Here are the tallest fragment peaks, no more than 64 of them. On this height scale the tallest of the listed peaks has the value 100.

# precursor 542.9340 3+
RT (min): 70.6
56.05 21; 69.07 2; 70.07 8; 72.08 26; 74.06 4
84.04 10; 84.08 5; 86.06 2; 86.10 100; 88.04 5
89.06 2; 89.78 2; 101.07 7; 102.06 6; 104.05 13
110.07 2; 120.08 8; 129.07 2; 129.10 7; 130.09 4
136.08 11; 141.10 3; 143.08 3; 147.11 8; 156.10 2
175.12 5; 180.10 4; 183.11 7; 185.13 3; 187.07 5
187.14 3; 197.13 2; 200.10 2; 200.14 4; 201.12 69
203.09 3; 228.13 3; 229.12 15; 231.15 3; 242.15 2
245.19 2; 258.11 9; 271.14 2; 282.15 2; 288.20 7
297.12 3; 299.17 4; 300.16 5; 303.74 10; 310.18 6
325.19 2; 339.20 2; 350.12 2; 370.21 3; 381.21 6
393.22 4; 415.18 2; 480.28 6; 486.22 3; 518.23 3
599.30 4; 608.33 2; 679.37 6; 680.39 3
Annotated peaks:
| m/z | ion |
|---|---|
| 147.11 | y1 |
| 74.06 | y1 2+ |
| 310.18 | y2 |
| 381.21 | y3 |
| 480.28 | y4 |
| 608.33 | y5 |
| 679.37 | y6 |
| 229.12 | b2 |
| 300.16 | b3 |
| 415.18 | b4 |
| 486.22 | b5 |
| 599.30 | b6 |
| 129.10 | y1-H2O |
| 130.09 | y1-NH3 |
| 282.15 | b3-H2O |
| 88.04 | a1 |
| 201.12 | a2 |
| 143.08 | int AA |
| 185.13 | int LA |
| 187.07 | int AD |
| 200.10 | int AQ |
| 200.14 | int QV-CO |
| 203.09 | int MA |
| 228.13 | int QV |
| 258.11 | int ADA |
| 271.14 | int AAQ |
| 299.17 | int AQV |
| 350.12 | int M(+15.99)MA |
| 72.08 | immonium V |
| 84.04 | immonium Q-NH3 |
| 84.08 | immonium K-NH3 |
| 86.10 | immonium L/I |
| 101.07 | immonium Q |
| 104.05 | immonium M |
| 136.08 | immonium Y |
Call: DLADALM(+15.99)MAAQVAYK, 55%; else DLADALMM(+15.99)AAQVAYK, 45%

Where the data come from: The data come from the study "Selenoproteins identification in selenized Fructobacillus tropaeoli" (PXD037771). The sample was prepared from Fructobacillus tropaeoli. Conditions of this sample: strain: CRL 2034; material: cell-free extract; medium: MRSf; time: 24 h growth; extract: size-exclusion chromatography selenium peak fraction, trypsin digest. The digesting enzyme was trypsin. MS instrument: Q Exactive HF | fragmentation: HCD.